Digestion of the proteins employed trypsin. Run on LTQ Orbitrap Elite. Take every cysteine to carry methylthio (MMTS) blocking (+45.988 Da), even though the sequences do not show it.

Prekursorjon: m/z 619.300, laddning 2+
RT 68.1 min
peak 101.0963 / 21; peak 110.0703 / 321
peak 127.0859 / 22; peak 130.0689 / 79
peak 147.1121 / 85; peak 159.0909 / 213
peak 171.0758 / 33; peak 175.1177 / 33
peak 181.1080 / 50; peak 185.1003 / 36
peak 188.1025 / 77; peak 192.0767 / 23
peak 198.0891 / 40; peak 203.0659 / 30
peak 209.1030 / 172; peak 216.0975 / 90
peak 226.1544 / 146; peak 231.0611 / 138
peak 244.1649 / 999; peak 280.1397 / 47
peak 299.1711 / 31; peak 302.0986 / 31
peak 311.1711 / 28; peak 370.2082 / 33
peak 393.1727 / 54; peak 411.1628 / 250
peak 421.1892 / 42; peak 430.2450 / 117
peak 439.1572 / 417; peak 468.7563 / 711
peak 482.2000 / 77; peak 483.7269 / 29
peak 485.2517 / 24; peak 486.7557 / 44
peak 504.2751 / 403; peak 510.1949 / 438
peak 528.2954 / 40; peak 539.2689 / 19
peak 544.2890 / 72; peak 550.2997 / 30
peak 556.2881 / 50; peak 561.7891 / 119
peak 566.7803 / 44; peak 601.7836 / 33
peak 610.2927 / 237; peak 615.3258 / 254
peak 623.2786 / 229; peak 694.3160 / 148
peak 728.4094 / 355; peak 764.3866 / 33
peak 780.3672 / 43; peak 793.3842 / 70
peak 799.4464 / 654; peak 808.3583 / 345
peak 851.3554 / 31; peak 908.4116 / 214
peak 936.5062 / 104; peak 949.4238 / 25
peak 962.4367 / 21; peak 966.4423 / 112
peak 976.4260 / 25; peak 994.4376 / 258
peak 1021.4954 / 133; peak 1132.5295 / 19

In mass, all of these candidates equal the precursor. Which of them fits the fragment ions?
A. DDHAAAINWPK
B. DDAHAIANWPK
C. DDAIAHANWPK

Choose B, DDAHAIANWPK. Matched fragment ions of the b and y series: 14 for A, 19 for B and 15 for C.

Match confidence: 99%
Fragment annotation: imm. H 110.0703, y1 147.1121, imm. W 159.0909, int(AH-CO) 181.1080, a2 203.0659, int(AH) 209.1030, y2-H2O 226.1544, b2 231.0611, y2 244.1649, int(AHA) 280.1397, int(IAN) 299.1711, b3 302.0986, int(AIAN) 370.2082, a4 411.1628, y3 430.2450, b4 439.1572, y8^2 468.7563, a5 482.2000, int(IANW) 485.2517, y9^2 504.2751, b5 510.1949, y4 544.2890, y10^2 561.7891, p-H2O^2 610.2927, y5 615.3258, b6 623.2786, b7 694.3160, y6 728.4094, a8 780.3672, y7 799.4464, b8 808.3583, y8 936.5062, a9 966.4423, b9-H2O 976.4260, b9 994.4376